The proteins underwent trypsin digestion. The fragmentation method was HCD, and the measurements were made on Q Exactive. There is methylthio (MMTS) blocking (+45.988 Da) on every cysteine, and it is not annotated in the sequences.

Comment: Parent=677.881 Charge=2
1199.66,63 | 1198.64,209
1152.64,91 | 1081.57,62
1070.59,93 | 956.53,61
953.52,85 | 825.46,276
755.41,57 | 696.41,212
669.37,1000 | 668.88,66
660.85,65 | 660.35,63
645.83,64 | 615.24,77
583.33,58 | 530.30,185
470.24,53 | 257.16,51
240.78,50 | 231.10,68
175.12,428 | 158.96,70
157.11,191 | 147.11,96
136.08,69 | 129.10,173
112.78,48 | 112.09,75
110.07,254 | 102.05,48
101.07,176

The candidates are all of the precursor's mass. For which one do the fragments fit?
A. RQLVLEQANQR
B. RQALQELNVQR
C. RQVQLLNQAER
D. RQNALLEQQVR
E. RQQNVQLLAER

RQNALLEQQVR, labeled D. In terms of matched b and y ions, the counts are 3 for A, 4 for B, 3 for C, 10 for D and 3 for E.

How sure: 0.99
Annotated peaks: 175.12: y1, 530.30: y4, 1070.59: y9, 1198.64: y10, 470.24: b4, 583.33: b5, 696.41: b6, 825.46: b7, 953.52: b8, 1081.57: b9, 157.11: y1-H2O, 257.16: y2-NH3, 755.41: y6-NH3, 668.88: precursor-H2O++, 669.37: precursor-NH3++, 101.07: Q immonium, 102.05: E immonium, 112.09: R-NH3 immonium